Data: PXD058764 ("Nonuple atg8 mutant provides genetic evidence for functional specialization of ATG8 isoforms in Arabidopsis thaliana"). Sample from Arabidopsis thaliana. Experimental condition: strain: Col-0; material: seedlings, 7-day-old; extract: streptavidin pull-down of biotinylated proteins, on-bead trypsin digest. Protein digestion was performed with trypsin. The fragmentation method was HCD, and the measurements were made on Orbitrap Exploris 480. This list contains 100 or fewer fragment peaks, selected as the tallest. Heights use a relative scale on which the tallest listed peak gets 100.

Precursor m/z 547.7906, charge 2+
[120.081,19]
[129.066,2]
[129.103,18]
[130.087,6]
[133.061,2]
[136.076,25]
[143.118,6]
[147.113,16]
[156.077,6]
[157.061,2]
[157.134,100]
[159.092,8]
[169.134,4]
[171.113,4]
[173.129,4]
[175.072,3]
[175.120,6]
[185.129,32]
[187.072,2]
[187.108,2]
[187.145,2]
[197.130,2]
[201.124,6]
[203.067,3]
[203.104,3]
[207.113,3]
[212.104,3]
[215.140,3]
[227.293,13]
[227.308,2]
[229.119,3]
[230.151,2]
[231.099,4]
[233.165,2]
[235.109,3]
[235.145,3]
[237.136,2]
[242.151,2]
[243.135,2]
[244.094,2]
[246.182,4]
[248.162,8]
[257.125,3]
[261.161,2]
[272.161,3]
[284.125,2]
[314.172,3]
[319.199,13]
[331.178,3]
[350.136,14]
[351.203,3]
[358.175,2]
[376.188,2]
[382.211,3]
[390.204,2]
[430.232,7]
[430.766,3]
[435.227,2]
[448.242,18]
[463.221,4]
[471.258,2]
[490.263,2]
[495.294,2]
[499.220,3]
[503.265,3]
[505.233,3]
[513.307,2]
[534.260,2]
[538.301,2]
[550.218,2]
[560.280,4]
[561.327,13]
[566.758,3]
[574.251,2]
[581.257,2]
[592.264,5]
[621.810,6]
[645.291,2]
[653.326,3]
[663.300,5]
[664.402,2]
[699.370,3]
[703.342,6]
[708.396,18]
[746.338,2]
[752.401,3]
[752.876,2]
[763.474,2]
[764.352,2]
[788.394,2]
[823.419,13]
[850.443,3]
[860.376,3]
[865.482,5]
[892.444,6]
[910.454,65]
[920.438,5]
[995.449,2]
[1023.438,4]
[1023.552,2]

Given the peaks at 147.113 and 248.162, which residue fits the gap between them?
Measured gap 101.049 versus residue mass 101.048: a match to threonine (T).

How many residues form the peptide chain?
Length: 10 residues.

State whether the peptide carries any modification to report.
None.

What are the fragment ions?
147.113: y1 +K; 248.162: y2 +T; 319.199: y3 +A; 448.242: y4 +E; 561.327: y5 +I; 708.396: y6 +F; 823.419: y7 +D; 910.454: y8 +S; 185.129: b2 +AL; 272.161: b3 +S; 534.260: b5 +DF; 129.103: y1-H2O; 130.087: y1-NH3; 230.151: y2-H2O; 430.232: y4-H2O; 892.444: y8-H2O; 503.265: y9-H2O^2; 157.134: a2; 173.129: int LS-CO; 175.072: int SD-CO; 201.124: int LS; 203.067: int SD; 215.140: int IE-CO; 233.165: int FI-CO; 243.135: int IE; 261.161: int FI; 314.172: int IEA; 350.136: int SDF; 376.188: int DFI; 390.204: int FIE; 463.221: int LSDF; 505.233: int DFIE; 120.081: immonium F

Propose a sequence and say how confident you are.
ALSDFIEATK
Match confidence: 99%

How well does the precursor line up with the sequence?
The deviation from the calculated m/z of 547.7900 is +1.0 ppm.